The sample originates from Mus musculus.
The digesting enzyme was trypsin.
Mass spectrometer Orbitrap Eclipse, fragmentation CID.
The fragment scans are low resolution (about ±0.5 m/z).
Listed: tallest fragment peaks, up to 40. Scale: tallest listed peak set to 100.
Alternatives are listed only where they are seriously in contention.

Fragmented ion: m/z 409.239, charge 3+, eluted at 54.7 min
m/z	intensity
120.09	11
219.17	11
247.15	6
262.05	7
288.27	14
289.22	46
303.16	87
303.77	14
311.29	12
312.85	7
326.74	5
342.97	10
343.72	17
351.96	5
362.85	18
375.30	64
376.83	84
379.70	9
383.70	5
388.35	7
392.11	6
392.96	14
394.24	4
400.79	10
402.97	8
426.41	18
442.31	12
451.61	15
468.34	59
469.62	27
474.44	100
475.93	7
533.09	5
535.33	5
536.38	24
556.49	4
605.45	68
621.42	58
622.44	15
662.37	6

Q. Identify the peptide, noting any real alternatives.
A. [TMTpro]-YHFVISR
Confidence: secure

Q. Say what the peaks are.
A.
immonium F 120.09
b2²⁺ 303.16
y5²⁺ 311.29
y3 375.30
b3²⁺ 376.83
y6²⁺ 379.70
b4²⁺ 426.41
b1 468.34
y4 474.44
b2 605.45
y5 621.42
y5 13C 622.44